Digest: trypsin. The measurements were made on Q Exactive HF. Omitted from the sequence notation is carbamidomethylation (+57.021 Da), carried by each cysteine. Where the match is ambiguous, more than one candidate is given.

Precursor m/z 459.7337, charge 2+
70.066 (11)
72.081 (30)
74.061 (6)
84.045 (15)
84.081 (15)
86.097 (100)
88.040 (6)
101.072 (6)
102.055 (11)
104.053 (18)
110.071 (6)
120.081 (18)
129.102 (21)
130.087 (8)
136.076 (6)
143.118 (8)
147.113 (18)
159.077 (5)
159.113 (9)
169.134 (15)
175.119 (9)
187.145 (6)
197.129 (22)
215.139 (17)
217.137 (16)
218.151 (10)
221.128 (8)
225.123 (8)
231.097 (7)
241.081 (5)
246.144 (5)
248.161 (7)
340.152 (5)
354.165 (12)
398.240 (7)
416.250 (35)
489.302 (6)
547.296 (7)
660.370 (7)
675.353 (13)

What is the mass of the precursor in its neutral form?
A neutral mass of 917.453 Da follows from (m/z − 1.00728) × 2.

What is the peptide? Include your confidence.
* EELMPTAK: confident, 99%

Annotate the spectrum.
70.066	imm(P)
74.061	imm(T)
84.045	imm(E-H2O)
84.081	imm(K-NH3)
86.097	imm(L/I)
102.055	a1
104.053	imm(M)
129.102	y1-H2O
130.087	y1-NH3
147.113	y1
218.151	y2
231.097	a2
241.081	b2-H2O
354.165	b3-H2O
398.240	y4-H2O
416.250	y4
547.296	y5
660.370	y6

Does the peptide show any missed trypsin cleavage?
Missed sites: 0.

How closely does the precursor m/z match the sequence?
That is an error of 0.0 ppm, since the calculated m/z is 459.7337.